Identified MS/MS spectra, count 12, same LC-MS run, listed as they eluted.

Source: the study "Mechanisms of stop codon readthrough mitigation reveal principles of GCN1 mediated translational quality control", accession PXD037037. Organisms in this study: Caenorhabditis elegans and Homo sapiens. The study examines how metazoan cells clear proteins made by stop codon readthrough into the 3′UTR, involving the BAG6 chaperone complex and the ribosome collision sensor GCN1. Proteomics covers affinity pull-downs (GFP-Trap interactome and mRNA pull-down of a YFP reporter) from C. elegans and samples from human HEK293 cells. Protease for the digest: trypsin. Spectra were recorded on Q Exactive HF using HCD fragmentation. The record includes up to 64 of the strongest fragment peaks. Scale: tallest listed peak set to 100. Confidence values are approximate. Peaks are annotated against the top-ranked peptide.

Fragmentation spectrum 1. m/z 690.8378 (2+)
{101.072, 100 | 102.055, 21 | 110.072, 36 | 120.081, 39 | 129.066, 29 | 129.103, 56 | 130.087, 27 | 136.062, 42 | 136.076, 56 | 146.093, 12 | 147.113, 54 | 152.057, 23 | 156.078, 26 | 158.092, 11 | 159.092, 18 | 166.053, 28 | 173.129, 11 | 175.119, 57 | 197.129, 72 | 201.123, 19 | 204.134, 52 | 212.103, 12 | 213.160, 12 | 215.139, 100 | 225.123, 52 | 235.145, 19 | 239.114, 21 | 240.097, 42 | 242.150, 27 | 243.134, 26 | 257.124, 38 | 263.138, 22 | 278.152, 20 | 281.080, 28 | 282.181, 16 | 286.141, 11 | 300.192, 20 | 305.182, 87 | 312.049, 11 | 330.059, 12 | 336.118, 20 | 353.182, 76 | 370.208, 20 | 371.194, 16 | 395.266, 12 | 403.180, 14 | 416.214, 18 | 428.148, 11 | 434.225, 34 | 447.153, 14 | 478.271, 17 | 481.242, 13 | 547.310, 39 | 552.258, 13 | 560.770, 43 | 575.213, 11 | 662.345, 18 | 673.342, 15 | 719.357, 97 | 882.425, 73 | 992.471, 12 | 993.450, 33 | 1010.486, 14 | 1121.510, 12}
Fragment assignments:
101.072 immonium Q
102.055 a1
129.103 y1-H2O
130.087 y1-NH3
136.076 immonium Y
147.113 y1
204.134 y2
215.139 a2
225.123 b2-H2O
242.150 internal-LQ
243.134 b2
257.124 internal-QQ
286.141 internal-GDL
305.182 y3
336.118 internal-YGD
353.182 b3-H2O
370.208 internal-LQQ
371.194 b3
416.214 y4-H2O
434.225 y4
481.242 b4-H2O
547.310 y5
560.770 y10-H2O^2+
662.345 y6
719.357 y7
882.425 y8
992.471 y9-H2O
993.450 y9-NH3
1010.486 y9
1121.510 y10-NH3
Shortlist:
1. ELQQYGDLETGK	99%

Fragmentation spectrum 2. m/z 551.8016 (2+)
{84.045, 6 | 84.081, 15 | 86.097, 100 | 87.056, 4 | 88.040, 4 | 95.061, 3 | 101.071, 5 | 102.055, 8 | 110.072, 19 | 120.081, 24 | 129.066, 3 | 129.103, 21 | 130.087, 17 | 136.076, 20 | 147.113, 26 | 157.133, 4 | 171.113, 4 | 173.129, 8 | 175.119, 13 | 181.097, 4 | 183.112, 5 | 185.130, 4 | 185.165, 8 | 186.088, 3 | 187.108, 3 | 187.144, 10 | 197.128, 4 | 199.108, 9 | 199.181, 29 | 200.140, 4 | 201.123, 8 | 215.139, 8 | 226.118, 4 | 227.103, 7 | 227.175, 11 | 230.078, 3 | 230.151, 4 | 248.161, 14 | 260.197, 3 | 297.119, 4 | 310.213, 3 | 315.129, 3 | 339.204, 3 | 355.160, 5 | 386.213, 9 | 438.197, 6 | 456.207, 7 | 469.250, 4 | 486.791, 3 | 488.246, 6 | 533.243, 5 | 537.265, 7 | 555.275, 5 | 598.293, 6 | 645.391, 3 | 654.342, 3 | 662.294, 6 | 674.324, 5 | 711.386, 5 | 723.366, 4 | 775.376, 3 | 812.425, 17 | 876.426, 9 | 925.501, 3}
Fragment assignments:
84.045 immonium E-H2O
86.097 immonium L/I
87.056 immonium N
102.055 immonium E
175.119 y1
199.181 a2
227.175 b2
310.213 b3-H2O
386.213 y3
469.250 y4-CH4SO
598.293 y5-CH4SO
662.294 y5
775.376 y6
812.425 y7-CH4SO
876.426 y7
Shortlist:
1. ILTLEM[Oxidation]PNR	99%

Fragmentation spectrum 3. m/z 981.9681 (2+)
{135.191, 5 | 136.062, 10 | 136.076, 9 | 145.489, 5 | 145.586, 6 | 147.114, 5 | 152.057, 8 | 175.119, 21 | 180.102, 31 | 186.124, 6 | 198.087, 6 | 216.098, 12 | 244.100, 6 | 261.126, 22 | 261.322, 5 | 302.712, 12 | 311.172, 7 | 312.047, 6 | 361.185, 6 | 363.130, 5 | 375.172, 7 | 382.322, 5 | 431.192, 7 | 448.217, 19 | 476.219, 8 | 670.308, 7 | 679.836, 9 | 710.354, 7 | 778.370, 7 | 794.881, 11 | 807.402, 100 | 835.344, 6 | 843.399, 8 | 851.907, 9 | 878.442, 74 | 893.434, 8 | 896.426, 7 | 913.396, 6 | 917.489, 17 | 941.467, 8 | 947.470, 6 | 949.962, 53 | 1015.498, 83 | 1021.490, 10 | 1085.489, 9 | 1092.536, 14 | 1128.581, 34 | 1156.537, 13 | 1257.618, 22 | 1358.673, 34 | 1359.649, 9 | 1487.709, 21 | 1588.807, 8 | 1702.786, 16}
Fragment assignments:
136.076 immonium Y
175.119 y1
198.087 internal-NT-H2O
216.098 internal-NT
261.126 b2
311.172 b3-CH4SO
361.185 y3
375.172 b3
431.192 y4-NH3
448.217 y4
476.219 b4
679.836 y12^2+
710.354 y6
794.881 y14^2+
807.402 y7
835.344 b7
843.399 y15-NH3^2+
851.907 y15^2+
878.442 y8
949.962 precursor-CH4SO^2+
1015.498 y9
1021.490 b9-CH4SO
1085.489 b9
1092.536 b10-CH4SO
1128.581 y10
1156.537 b10
1257.618 y11
1358.673 y12
1487.709 y13
1702.786 y15
Shortlist:
1. IM[Oxidation]NTETEIHAPYVSGER	99%

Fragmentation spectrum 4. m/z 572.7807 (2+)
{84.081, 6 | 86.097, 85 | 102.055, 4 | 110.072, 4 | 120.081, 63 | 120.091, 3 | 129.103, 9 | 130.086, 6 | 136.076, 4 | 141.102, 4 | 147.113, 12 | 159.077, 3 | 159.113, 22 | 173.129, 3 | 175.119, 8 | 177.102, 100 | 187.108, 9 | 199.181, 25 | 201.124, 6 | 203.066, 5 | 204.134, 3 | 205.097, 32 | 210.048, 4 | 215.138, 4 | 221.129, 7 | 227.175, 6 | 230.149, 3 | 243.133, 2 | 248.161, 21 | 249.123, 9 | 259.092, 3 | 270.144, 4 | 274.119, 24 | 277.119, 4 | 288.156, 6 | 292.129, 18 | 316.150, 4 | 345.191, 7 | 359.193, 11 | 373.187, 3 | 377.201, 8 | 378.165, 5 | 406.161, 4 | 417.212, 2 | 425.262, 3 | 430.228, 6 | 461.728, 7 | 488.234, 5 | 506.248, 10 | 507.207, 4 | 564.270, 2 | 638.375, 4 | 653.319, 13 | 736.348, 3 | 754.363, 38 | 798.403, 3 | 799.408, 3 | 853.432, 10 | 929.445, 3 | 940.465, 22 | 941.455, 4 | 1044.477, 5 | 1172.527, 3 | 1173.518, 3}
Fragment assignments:
84.081 immonium K-NH3
102.055 immonium E
120.081 immonium F
129.103 y1-H2O
130.086 y1-NH3
147.113 y1
159.113 internal-SV-CO
173.129 internal-VT-CO
177.102 a2
187.108 internal-SV
201.124 internal-VT
205.097 b2
221.129 internal-TF-CO
230.149 y2-H2O
248.161 y2
249.123 internal-TF
259.092 internal-EE
270.144 internal-SVT-H2O
274.119 b3-H2O
277.119 internal-FE
288.156 internal-SVT
292.129 b3
359.193 y3-H2O
373.187 b4-H2O
377.201 y3
378.165 internal-TFE
406.161 internal-FEE
461.728 y8-H2O^2+
488.234 y4-H2O
506.248 y4
507.207 internal-TFEE
564.270 precursor-NH3^2+
653.319 y5
736.348 y6-H2O
754.363 y6
853.432 y7
940.465 y8
Shortlist:
1. GFSVTFEETK	99%

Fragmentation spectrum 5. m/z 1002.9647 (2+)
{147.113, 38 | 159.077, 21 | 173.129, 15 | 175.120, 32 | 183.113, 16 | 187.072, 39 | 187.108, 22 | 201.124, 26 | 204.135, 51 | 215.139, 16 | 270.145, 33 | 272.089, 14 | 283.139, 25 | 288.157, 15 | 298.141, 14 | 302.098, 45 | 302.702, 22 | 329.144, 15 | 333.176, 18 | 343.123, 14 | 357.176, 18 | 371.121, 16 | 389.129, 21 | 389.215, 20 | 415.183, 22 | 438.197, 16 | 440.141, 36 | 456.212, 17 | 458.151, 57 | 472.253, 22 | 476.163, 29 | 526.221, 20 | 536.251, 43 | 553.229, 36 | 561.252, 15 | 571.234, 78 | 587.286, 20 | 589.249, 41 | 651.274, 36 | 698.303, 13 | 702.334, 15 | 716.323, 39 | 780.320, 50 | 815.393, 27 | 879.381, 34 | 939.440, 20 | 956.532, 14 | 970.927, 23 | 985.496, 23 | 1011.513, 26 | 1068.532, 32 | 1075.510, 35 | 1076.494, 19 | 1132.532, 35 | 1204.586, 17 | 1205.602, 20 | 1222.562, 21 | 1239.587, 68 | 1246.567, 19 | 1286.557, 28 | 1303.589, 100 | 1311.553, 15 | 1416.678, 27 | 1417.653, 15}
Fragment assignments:
147.113 y1
159.077 a2
173.129 internal-SL-CO
183.113 internal-SL-H2O
187.072 b2
187.108 y2-NH3
201.124 internal-SL
204.135 y2
270.145 internal-SSL-H2O
288.157 internal-SSL
302.098 b3
371.121 b4-H2O
389.129 b4
389.215 y4
458.151 b5-H2O
472.253 y5-CH4SO
476.163 b5
536.251 y5
561.252 a6
571.234 b6-H2O
589.249 b6
651.274 y6
702.334 b7
716.323 y7-CH4SO
780.320 y7
815.393 y8-CH4SO
879.381 y8
1011.513 y10-CH4SO
1068.532 y11-CH4SO
1075.510 y10
1132.532 y11
1246.567 y12
1286.557 y13-NH3
1303.589 y13
1416.678 y14
Shortlist:
1. DADSSLIGNGPVVEDM[Oxidation]GQGK	99%

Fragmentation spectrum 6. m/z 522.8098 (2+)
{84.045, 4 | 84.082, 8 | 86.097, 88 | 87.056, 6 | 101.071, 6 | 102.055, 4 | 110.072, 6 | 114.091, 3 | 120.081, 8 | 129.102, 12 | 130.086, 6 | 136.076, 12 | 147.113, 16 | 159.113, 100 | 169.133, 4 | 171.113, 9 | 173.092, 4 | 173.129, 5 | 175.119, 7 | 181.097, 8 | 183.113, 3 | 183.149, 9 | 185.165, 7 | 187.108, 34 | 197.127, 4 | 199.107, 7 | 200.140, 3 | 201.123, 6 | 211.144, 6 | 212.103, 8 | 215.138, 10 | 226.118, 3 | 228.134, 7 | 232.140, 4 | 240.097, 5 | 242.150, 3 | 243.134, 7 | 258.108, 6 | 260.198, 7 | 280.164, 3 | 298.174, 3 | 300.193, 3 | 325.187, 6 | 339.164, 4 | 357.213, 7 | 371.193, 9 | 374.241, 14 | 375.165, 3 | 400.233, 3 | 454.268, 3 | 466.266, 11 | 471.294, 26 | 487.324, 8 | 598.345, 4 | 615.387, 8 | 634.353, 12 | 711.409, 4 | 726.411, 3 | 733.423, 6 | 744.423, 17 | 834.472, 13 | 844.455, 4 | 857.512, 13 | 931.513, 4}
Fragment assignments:
84.082 immonium K-NH3
86.097 immonium L/I
87.056 immonium N
129.102 y1-H2O
130.086 y1-NH3
136.076 immonium Y
147.113 y1
183.149 a2
211.144 b2
260.198 y2
280.164 internal-PTV-H2O
298.174 internal-PTV
325.187 internal-PNL
357.213 y3-NH3
374.241 y3
375.165 internal-YPN
454.268 y4-NH3
466.266 y8^2+
471.294 y4
634.353 y5
733.423 y6
834.472 y7
931.513 y8
Shortlist:
1. LPTVYPNLK	99%

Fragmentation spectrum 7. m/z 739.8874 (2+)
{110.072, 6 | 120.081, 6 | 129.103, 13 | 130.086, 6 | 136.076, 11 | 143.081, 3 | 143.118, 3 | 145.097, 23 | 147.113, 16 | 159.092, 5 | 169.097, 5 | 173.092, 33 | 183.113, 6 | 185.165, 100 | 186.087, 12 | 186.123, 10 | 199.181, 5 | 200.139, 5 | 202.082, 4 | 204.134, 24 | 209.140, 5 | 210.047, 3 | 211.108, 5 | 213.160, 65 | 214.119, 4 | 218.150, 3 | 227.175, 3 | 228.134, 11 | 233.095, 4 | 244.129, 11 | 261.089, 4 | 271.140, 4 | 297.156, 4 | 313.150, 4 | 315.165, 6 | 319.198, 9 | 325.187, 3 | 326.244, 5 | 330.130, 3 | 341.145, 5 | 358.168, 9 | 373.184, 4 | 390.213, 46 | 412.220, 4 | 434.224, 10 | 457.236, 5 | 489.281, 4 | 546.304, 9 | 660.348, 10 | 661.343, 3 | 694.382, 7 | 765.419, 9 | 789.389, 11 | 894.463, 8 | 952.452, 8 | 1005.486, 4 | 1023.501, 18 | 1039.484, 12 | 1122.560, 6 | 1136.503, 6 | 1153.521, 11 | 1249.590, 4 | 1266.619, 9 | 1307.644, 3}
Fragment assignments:
129.103 y1-H2O
130.086 y1-NH3
136.076 immonium Y
147.113 y1
159.092 immonium W
185.165 a2
186.123 y2-H2O
199.181 internal-IL-CO
200.139 internal-LN-CO
202.082 internal-NS
204.134 y2
213.160 b2
227.175 internal-IL
228.134 internal-LN
271.140 internal-NGV
297.156 internal-LNS-H2O
315.165 internal-LNS
326.244 b3
373.184 y3-NH3
390.213 y3
489.281 y4
546.304 y5
660.348 y6
789.389 y7
952.452 y8
1039.484 y9
1136.503 y10-NH3
1153.521 y10
1249.590 y11-NH3
1266.619 y11
Shortlist:
1. VILNSYENGVWGK	99%
Another precursor seems to contribute: TAANVEEAFIDTAK (2+), giving b2 173.092, y2 218.150, b3 244.129, y3 319.198, y4 434.224, y6 694.382, y7 765.419, y8 894.463, y9 1023.501, y10 1122.560, y12 1307.644

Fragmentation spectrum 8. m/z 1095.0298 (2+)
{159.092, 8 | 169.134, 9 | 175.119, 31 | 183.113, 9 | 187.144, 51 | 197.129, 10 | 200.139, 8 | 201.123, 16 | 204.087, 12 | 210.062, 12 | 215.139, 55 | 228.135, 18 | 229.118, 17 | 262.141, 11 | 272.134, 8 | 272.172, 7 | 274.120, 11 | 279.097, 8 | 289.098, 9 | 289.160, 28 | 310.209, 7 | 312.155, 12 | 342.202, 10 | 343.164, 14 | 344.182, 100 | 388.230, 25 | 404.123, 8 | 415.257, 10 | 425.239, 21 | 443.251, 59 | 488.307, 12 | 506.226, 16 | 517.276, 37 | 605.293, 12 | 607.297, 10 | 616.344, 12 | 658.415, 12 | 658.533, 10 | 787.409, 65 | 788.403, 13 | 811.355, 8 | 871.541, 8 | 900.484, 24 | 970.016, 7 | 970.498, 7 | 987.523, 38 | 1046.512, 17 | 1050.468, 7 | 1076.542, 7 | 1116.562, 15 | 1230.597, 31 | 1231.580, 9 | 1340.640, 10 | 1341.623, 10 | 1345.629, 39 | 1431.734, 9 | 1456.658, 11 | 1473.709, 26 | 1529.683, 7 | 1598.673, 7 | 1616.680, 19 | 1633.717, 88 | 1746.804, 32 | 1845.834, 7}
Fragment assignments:
175.119 y1
183.113 internal-SI-H2O
187.144 a2
197.129 b2-H2O
201.123 internal-SI
215.139 b2
229.118 internal-EV
272.134 y2-NH3
274.120 internal-IC[Carbamidomethyl]
289.098 internal-C[Carbamidomethyl]Q
289.160 y2
342.202 internal-IEV
343.164 internal-NVE
344.182 b3
388.230 y3
404.123 internal-C[Carbamidomethyl]QD
415.257 a4
425.239 b4-H2O
443.251 b4
517.276 y4
607.297 y11-NH3^2+
616.344 y5
787.409 y7
900.484 y8
970.498 y9-NH3
987.523 y9
1116.562 y10
1230.597 y11
1345.629 y12
1456.658 y13-NH3
1473.709 y13
1616.680 y14-NH3
1633.717 y14
1746.804 y15
Shortlist:
1. TIEVIC[Carbamidomethyl]QDNESIGNVEVNR	99%

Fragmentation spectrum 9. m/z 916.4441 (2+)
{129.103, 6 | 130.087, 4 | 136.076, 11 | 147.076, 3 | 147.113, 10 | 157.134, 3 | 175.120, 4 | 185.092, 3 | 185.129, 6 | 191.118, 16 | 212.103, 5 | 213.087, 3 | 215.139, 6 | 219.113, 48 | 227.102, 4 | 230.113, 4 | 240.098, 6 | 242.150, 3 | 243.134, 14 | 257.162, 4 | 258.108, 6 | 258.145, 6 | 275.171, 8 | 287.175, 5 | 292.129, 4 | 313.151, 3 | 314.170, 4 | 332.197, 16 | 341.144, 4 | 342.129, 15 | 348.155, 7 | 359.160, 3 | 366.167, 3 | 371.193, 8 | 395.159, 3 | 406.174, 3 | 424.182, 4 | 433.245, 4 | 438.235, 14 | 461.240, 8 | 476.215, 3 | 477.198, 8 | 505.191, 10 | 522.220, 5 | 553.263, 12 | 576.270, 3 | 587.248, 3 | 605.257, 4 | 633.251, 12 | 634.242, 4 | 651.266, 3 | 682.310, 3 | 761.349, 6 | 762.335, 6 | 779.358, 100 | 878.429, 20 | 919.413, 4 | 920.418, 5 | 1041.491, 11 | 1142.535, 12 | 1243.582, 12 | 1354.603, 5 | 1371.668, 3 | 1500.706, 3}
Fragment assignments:
129.103 y1-H2O
130.087 y1-NH3
136.076 immonium Y
147.113 y1
157.134 internal-AL-CO
185.129 internal-AL
191.118 a2
212.103 internal-QT-H2O
215.139 internal-LE-CO
219.113 b2
227.102 internal-PE
230.113 internal-QT
240.098 internal-EQ-H2O
243.134 internal-LE
257.162 y2-H2O
258.108 internal-EQ
258.145 y2-NH3
275.171 y2
292.129 internal-YQ
314.170 internal-ALE
332.197 b3
342.129 internal-PED
348.155 internal-TTY-H2O
366.167 internal-TTY
371.193 internal-LEQ
433.245 a4
438.235 y3
461.240 b4
505.191 internal-PEDY
553.263 y4
633.251 internal-PEDYQ
682.310 y5
761.349 y6-H2O
762.335 y6-NH3
779.358 y6
878.429 y7
1041.491 y8
1142.535 y9
1243.582 y10
1354.603 y11-NH3
Shortlist:
1. FALEQTTYVPEDYQK	99%

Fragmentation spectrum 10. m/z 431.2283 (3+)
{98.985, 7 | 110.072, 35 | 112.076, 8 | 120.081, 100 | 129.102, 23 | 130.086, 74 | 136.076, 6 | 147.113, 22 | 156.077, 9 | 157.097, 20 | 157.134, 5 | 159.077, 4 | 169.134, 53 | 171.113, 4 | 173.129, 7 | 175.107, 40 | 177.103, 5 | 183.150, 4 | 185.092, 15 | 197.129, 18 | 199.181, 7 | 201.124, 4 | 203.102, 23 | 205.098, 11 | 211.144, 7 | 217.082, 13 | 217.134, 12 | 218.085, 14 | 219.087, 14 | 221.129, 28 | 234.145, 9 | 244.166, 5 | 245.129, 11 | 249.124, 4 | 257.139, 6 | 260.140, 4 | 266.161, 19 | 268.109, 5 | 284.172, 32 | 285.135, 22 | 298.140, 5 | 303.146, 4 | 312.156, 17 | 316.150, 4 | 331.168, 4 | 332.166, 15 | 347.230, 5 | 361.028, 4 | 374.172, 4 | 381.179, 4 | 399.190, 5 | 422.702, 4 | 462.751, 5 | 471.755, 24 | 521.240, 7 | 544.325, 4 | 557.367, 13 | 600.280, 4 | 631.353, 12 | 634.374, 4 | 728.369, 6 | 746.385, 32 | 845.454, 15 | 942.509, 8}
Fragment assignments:
110.072 immonium H
120.081 immonium F
129.102 y1-H2O
130.086 y1-NH3
147.113 y1
169.134 internal-PV-CO
173.129 internal-SI-CO
175.107 a2
185.092 b2-H2O
197.129 internal-PV
201.124 internal-SI
203.102 b2
217.134 internal-FP-CO
221.129 internal-TF-CO
245.129 internal-FP
249.124 internal-TF
257.139 internal-FH-CO
266.161 y2-H2O
284.172 y2
285.135 internal-FH
298.140 internal-DSI-H2O
312.156 internal-PVD
316.150 internal-DSI
399.190 internal-PVDS
462.751 y8-H2O^2+
471.755 y8^2+
544.325 y4
631.353 y5
728.369 y6-H2O
746.385 y6
845.454 y7
942.509 y8
Shortlist:
1. TTFPVDSIFHK	99%

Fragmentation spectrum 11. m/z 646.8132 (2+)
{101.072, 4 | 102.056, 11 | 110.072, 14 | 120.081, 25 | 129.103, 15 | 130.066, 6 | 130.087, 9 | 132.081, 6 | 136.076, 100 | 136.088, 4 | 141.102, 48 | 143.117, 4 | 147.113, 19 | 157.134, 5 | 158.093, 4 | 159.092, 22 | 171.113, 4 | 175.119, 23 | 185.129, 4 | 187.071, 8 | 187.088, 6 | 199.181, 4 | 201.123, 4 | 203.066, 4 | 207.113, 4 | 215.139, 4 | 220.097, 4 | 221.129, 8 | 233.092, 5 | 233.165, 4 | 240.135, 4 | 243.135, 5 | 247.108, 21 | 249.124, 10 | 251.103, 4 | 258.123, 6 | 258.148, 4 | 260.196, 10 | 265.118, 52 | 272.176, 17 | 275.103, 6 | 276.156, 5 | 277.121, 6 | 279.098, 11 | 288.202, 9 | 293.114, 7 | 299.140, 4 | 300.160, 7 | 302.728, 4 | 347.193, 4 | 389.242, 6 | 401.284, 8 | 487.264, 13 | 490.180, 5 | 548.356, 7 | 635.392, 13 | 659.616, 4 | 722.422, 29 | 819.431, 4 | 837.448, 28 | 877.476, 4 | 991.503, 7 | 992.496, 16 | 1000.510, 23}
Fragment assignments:
102.056 a1
120.081 immonium F
136.076 immonium Y
158.093 y1-NH3
175.119 y1
203.066 internal-DS
251.103 internal-YD-CO
265.118 a2
275.103 b2-H2O
279.098 internal-YD
288.202 y2
293.114 b2
401.284 y3
548.356 y4
635.392 y5
722.422 y6
819.431 y7-H2O
837.448 y7
1000.510 y8
Shortlist:
1. EYYDSSFILR	99%

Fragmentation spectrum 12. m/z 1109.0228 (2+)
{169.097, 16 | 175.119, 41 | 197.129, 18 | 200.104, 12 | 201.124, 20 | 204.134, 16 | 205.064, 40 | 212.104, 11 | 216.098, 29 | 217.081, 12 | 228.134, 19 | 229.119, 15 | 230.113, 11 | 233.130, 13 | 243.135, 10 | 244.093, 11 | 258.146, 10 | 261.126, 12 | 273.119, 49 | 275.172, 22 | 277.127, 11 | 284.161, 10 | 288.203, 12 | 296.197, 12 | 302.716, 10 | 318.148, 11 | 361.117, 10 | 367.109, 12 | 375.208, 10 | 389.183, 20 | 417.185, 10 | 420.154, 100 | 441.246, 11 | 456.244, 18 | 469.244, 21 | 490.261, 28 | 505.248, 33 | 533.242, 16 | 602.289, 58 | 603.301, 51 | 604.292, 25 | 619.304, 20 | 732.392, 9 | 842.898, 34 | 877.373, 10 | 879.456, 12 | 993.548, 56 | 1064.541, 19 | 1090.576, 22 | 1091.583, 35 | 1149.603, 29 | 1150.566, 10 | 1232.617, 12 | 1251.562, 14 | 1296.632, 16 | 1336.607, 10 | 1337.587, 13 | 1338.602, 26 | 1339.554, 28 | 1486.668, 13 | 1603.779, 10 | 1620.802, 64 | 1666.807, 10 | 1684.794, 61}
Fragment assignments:
204.134 y2
216.098 b2
258.146 y3-NH3
273.119 b3
275.172 y3
318.148 internal-GM[Oxidation]I
389.183 internal-PYQ
420.154 b4
469.244 b5-CH4SO
490.261 y5
533.242 b5
619.304 y6
732.392 y7
842.898 y15^2+
879.456 y8
1296.632 y12
1620.802 y15-CH4SO
1684.794 y15
Shortlist:
1. SQGM[Oxidation]IPYQM[Oxidation]GVNFLESQAGK	99%